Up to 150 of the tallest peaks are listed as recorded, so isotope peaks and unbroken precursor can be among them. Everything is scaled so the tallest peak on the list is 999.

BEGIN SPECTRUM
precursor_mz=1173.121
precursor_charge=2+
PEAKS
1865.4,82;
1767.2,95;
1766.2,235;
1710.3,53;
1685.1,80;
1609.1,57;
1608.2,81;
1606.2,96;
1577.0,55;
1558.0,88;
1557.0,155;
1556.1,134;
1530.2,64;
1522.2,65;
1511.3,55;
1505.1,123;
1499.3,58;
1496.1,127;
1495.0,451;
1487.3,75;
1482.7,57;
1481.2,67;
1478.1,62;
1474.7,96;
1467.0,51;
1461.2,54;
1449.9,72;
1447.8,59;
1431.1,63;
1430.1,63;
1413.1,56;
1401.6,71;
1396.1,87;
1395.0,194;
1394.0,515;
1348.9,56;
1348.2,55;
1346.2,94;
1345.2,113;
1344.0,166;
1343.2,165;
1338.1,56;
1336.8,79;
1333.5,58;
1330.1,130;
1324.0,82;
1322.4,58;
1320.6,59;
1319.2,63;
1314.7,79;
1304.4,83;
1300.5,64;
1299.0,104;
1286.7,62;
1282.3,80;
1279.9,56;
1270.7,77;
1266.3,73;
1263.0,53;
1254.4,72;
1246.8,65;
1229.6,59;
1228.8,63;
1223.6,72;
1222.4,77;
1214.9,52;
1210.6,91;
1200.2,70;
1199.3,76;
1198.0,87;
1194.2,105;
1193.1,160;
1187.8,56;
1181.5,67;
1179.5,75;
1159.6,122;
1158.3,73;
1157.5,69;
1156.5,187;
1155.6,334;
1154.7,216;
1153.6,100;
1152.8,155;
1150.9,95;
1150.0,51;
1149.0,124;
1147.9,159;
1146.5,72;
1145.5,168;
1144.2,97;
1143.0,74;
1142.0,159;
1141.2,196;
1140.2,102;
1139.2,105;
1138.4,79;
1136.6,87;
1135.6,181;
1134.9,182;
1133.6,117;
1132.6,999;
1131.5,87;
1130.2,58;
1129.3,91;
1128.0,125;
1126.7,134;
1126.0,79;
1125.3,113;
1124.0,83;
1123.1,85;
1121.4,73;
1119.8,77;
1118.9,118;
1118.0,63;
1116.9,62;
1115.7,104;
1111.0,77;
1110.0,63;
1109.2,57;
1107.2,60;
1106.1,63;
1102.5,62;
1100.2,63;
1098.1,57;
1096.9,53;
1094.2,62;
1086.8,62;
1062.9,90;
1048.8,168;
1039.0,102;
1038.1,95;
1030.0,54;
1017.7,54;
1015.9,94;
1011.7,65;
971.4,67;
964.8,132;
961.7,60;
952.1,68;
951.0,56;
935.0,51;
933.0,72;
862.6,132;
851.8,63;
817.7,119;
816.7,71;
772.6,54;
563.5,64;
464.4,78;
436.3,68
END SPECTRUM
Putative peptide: QPVGVVGTITPW(+31.99)NFPLAM(+15.99)ITR
Posterior probability: 0.25
Other contenders: nothing close
Annotation:
ion	m/z
b5-NH3	464.4
b6-NH3	563.5
y7	817.7
b9	851.8
y8	964.8
y10-NH3	1279.9
y11	1394.0
y11 M+1	1395.0
y12	1495.0
y12 M+1	1496.1
y13	1608.2
y15	1766.2
y15 M+1	1767.2
y16	1865.4

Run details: Organism of origin: Selaginella moellendorffii. The sample: run type: fraction series; material: green tissue; extract: native protein extract, size exclusion chromatography; fraction: SEC fraction 20. The protease used was trypsin. MS instrument: Orbitrap Fusion Lumos. Fragment masses are of low resolution, good to about 0.5 m/z.